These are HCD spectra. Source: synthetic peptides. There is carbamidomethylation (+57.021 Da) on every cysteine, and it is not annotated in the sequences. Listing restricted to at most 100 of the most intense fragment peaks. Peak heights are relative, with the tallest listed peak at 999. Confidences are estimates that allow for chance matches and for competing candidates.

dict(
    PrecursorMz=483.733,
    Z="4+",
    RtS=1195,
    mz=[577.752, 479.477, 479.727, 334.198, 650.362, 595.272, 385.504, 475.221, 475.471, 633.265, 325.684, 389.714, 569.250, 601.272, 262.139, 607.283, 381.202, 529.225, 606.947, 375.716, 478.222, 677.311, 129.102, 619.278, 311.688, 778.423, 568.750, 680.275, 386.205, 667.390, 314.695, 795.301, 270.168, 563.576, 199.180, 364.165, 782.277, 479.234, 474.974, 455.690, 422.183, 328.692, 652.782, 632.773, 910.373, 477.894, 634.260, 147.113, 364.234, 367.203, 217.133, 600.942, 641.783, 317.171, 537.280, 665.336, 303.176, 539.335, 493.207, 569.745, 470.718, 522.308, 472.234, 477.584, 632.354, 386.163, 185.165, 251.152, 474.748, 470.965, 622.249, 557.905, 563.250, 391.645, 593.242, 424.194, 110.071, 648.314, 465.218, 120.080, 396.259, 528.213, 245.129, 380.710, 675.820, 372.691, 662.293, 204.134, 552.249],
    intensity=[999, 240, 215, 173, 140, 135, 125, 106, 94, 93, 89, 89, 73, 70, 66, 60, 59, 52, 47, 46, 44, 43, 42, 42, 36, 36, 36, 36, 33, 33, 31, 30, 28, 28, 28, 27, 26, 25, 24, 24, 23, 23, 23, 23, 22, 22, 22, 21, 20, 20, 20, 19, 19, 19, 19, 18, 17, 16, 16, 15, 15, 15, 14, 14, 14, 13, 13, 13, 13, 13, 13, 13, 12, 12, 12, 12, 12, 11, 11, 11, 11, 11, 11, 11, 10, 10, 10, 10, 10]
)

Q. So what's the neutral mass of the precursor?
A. By the relation M = (m/z − 1.00728) × 4, M is 1930.903 Da.

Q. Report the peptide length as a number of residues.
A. 16 residues in total.

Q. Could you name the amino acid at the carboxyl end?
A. Lysine (K).

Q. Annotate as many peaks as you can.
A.
mz,ion
147.113,y1
204.134,y2
364.165,y3
493.207,y4
622.249,y5
782.277,y6
391.645,y6²⁺
910.373,y7
455.690,y7²⁺
529.225,y8²⁺
577.752,y9²⁺
385.504,y9³⁺
641.783,y10²⁺
569.250,y14³⁺
606.947,y15³⁺
364.234,b3
522.308,b5
650.362,b6
325.684,b6²⁺
778.423,b7
389.714,b7²⁺
129.102,y1-H2O
568.750,y9-H2O²⁺
632.773,y10-H2O²⁺
633.265,y10-NH3²⁺
632.354,b6-H2O
317.171,b6-NH3²⁺
380.710,b7-H2O²⁺
381.202,b7-NH3²⁺
199.180,a2
479.234,p-H2O⁴⁺
479.477,p-NH3⁴⁺
217.133,internal PF-CO
245.129,internal PF
251.152,internal IH
424.194,internal HTGQ
662.293,internal PFKCE
110.071,immonium H
120.080,immonium F
479.727,p-NH3⁴⁺+i
607.283,y15³⁺+i

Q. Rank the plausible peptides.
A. IIHTGQQPFKCEECGK (prob. 0.99)

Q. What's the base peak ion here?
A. You are looking at y9²⁺ at m/z 577.752, which corresponds to the last 9 residues (PFKCEECGK), charge 2+.

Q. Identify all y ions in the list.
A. y1, y2, y3, y4, y5, y6, y7, y8, y9, y10, y14 and y15.